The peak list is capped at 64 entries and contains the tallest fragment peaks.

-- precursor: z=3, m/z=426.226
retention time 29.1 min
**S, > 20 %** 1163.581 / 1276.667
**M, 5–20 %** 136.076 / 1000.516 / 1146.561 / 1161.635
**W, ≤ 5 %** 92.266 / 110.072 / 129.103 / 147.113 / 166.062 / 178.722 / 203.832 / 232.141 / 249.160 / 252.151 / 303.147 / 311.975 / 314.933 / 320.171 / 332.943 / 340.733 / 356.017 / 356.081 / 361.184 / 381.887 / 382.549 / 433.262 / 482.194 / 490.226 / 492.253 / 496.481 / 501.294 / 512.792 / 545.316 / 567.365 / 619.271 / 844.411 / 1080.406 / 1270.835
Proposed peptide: LYRPKEEERG [0.99]
Modifications: none | Elemental formula: C55H89N17O18 | Theoretical neutral mass: 1275.6571 Da | Matched intensity: 71% | Observed mass: 1275.656 Da | Order not shown by the fragments: P4-K5, R9-G10
Ion assignments: 136.076 -> Y immonium | 232.141 -> y2 | 249.160 -> a2 | 320.171 -> internal YR | 361.184 -> y3 | 433.262 -> b3 | 490.226 -> y4 | 492.253 -> y8-NH3²⁺ | 619.271 -> y5 | 844.411 -> y7 | 1000.516 -> y8 | 1146.561 -> y9-NH3 | 1163.581 -> y9 | 1276.667 -> p

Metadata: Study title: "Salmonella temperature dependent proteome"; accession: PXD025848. The material is from Salmonella enterica subsp. enterica serovar Typhimurium str. 14028S. The digesting enzyme was trypsin. Source instrument: Q Exactive.